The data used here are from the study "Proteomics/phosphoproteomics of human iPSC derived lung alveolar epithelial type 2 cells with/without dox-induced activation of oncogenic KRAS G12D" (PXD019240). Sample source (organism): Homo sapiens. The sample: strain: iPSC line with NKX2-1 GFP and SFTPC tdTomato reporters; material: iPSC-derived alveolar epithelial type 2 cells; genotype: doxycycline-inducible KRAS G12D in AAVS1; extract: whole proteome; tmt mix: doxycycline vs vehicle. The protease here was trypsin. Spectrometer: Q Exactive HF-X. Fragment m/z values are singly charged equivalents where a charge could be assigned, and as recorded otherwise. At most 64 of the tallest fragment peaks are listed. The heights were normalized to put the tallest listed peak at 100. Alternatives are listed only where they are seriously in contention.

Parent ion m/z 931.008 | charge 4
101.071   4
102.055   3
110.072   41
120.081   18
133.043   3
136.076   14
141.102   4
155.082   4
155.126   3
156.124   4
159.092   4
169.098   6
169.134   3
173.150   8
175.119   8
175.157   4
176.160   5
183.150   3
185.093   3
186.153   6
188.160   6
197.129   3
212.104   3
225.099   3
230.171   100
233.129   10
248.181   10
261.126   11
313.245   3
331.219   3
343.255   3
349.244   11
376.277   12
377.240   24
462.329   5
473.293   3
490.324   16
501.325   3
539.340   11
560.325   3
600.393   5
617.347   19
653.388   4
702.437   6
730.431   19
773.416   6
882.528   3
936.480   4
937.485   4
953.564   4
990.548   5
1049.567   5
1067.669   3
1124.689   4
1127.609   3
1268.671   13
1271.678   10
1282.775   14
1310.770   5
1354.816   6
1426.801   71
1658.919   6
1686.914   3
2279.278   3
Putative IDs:
1. (+229.16)-TAASGIPYHSEVPVSLK(+229.16)EAVC(+57.02)EVALDYK(+229.16) [90%]
Elemental formula: C159[13C]12H273N36[15N]3O50S
Calculated monoisotopic mass: 3720.0053 Da
Taxon: Homo sapiens
Order not shown by the fragments: P7-Y8, S10-V12, P13-D26
Annotated peaks: 376.277 (y1), 539.340 (y2), 2279.278 (y16), 331.219 (b1), 473.293 (b3), 560.325 (b4), 617.347 (b5), 730.431 (b6), 990.548 (b8), 1127.609 (b9), 1049.567 (y7-NH3), 1686.914 (y27-H2O^2), 702.437 (a6), 600.393 (internal LK(+229.16)E), 102.055 (immonium E), 110.072 (immonium H), 133.043 (immonium C(cam)), 136.076 (immonium Y), 230.171 (cleaved tag)